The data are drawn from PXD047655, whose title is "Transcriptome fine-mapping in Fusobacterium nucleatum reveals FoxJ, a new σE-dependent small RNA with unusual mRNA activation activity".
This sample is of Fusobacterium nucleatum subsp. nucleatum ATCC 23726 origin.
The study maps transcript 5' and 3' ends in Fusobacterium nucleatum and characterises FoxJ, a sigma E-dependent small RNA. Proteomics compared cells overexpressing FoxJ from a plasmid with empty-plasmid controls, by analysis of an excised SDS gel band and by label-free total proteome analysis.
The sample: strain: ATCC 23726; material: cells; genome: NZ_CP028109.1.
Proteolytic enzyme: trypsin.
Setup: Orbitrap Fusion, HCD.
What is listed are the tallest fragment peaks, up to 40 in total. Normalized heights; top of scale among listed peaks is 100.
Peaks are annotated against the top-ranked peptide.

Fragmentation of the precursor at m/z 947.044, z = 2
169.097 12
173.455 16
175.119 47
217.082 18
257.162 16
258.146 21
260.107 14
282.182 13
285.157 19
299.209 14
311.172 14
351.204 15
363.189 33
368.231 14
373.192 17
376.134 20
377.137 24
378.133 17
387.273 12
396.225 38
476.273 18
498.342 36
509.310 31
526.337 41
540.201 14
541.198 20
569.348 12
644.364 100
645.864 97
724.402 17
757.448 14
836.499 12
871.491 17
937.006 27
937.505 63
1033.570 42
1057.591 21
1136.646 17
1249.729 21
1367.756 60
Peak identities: 363.19 is y3 +SEK; 476.27 is y4 +L; 644.36 is y6 +PA; 757.45 is y7 +L; 871.49 is y8 +N; 1057.59 is y10 +SV; 1367.76 is y13 +PNV; 299.21 is b3 +KGI; 526.34 is b5 +NL; 836.50 is b8 +PNV; 1136.65 is b11 +SVN; 1249.73 is b12 +L; 258.15 is y2-H2O; 169.10 is b2-NH3; 282.18 is b3-NH3; 396.23 is b4-NH3; 509.31 is b5-NH3; 498.34 is a5; 217.08 is int(SE); 285.16 is int(GIN); 311.17 is int(PNV)
Rank 1: KGINLPNVSVNLPALSEK
Probability correct: 90%
PTMs: none | Calculated monoisotopic mass: 1892.0731 Da | Species: Fusobacterium nucleatum | Neutral mass: 1892.073 Da | Residues whose order the peaks leave open: K1-I3, N4-L5, P6-V8, S9-V10, P13-A14, S16-K18